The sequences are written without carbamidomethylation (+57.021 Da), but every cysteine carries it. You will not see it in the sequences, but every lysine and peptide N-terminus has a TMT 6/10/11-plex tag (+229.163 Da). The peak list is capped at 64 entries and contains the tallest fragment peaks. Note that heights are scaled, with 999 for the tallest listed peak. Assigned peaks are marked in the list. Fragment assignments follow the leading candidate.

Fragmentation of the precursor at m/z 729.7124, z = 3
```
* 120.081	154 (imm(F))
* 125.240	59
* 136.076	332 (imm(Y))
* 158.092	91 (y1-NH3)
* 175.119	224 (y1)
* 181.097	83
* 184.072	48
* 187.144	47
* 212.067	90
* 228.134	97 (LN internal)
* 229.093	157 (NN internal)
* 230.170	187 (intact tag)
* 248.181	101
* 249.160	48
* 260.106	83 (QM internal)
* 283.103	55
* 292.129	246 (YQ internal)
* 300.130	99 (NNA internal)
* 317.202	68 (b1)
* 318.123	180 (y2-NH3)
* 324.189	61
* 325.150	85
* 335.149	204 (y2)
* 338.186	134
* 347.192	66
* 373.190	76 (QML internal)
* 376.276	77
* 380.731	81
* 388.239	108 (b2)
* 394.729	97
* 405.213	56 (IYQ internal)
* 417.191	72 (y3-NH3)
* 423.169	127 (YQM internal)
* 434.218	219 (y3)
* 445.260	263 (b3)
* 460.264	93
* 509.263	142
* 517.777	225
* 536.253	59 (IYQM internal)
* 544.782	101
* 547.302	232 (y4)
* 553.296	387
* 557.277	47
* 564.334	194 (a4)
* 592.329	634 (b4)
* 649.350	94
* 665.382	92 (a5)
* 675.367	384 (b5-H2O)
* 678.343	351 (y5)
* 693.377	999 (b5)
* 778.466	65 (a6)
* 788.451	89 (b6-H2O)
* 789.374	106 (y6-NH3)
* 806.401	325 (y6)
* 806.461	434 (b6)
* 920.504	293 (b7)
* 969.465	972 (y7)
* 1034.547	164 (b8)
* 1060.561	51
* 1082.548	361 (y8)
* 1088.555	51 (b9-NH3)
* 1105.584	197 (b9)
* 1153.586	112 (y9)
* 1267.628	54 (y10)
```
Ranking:
1. SAGFTLNNAIYQMLVCR (confidence 99%)
Formula: C93[13C]4H156N25[15N]O27S2
Explained intensity: 80%
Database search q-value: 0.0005
Protein match: Calpain 2, (m/II) large subunit b (LOC115539935, A0A8C4YWU2)
Measured neutral mass: 2186.115 Da
Residues the ladder does not order: none

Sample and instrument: The sample was prepared from Gadus morhua. Juvenile male Atlantic cod were injected with the Ppar agonists WY-14,643 or GW501516 at low and high dose, or with solvent control. Liver proteomics with TMT 10-plex labelling was used to study effects on lipid metabolism. Recorded for this sample: material: liver. The protein sample was treated with trypsin for digestion. The spectra come from Q Exactive, and fragmentation was by HCD.